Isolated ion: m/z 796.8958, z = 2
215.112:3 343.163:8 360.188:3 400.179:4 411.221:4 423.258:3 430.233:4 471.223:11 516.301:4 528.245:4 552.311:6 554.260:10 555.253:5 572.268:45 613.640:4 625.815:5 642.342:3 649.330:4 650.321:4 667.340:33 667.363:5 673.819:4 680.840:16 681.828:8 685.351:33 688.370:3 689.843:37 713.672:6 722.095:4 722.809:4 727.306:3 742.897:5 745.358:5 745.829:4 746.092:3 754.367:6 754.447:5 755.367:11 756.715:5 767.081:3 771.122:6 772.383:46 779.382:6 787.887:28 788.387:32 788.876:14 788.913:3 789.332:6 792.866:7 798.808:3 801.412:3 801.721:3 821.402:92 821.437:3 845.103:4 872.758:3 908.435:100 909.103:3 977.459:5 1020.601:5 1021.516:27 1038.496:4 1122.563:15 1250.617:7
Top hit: DVQQTLSPGDELYK
Match probability: 99%
Precursor mass error: +2.6 ppm; Intensity explained: 75%; Order not fixed by the main ion series: D1-V2, P8-G9, L12-K14
Assignments: 908.435: y8, 821.402: y7, 772.383: b7, 572.268: b5, 689.843: y12²⁺, 667.340: y5, 685.351: b6, 788.387: parent-NH3²⁺, 787.887: parent-H2O²⁺, 1021.516: y9, 680.840: y12-H2O²⁺, 1122.563: y10, 755.367: b7-NH3, 471.223: b4, 554.260: b5-H2O, 343.163: b3, 1250.617: y11, 754.367: b7-H2O, 552.311: y4, 625.815: y11²⁺, 649.330: y5-H2O, 423.258: y3

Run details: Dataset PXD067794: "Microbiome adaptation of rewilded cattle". Sample species: Bos taurus. Conditions of this sample: material: feces; setting: rewilded free-ranging herd, forest and coastal foraging; extract: microbial cell protein, in-gel tryptic digest. Enzymatic digestion was performed using trypsin. The mass spectrometer used for acquisition was timsTOF Pro.